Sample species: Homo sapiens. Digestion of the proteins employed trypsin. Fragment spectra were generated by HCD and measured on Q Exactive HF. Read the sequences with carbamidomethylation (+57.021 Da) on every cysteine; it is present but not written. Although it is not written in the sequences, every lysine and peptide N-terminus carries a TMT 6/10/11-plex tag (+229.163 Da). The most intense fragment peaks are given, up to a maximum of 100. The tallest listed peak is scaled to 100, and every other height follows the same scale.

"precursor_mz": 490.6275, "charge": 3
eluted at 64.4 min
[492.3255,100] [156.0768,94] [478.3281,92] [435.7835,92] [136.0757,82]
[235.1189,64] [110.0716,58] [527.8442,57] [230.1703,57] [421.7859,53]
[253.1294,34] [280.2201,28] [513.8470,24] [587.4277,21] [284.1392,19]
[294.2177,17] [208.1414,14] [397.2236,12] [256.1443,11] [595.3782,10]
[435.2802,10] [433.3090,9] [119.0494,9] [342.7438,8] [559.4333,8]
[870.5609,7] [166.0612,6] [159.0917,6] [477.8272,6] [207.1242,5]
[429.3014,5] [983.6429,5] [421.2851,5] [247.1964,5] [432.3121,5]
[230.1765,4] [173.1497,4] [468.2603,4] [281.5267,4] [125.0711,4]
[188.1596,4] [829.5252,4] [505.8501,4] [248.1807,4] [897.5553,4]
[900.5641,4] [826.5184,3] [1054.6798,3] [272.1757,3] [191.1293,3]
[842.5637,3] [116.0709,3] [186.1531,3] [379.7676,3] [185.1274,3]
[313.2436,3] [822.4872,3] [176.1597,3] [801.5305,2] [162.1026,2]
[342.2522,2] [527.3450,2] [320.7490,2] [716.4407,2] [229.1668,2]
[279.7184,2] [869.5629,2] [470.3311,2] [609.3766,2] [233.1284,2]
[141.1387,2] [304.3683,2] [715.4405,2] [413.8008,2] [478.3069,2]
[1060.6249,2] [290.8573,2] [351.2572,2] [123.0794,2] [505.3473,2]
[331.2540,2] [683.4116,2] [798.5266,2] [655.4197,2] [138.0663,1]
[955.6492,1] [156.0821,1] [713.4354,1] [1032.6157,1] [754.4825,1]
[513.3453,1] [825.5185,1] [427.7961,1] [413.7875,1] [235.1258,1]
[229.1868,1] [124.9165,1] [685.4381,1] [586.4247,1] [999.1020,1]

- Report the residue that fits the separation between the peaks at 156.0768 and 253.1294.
  Here the gap is 97.0526, a match for proline (P) with its residue mass of 97.0528.

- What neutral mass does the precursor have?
  By the relation M = (m/z − 1.00728) × 3, M is 1468.861 Da.

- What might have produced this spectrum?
  * KPWLAYPH, probability 98%

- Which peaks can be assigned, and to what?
  immonium H (110.0716); immonium Y (136.0757); y1-H2O+ (138.0663); y1+ (156.0768); immonium W (159.0917); int LA (185.1274); cleaved tag (230.1703); y2-H2O+ (235.1189); y2+ (253.1294); int PW-CO (256.1443); int PW (284.1392); b1++ (294.2177); b2++ (342.7438); int PWL (397.2236); b3++ (435.7835); int PWLA (468.2603); b4++ (492.3255); b5++ (527.8442); a1+ (559.4333); b1+ (587.4277); b6++ (609.3766); a3+ (842.5637); b3+ (870.5609); a4+ (955.6492); b4+ (983.6429); b5+ (1054.6798)

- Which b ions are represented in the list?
  b1, b2, b3, b4, b5 and b6.

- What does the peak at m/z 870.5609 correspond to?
  m/z 870.5609 = b3+; the first 3 residues (KPW), charge 1+.

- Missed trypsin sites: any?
  Zero missed sites.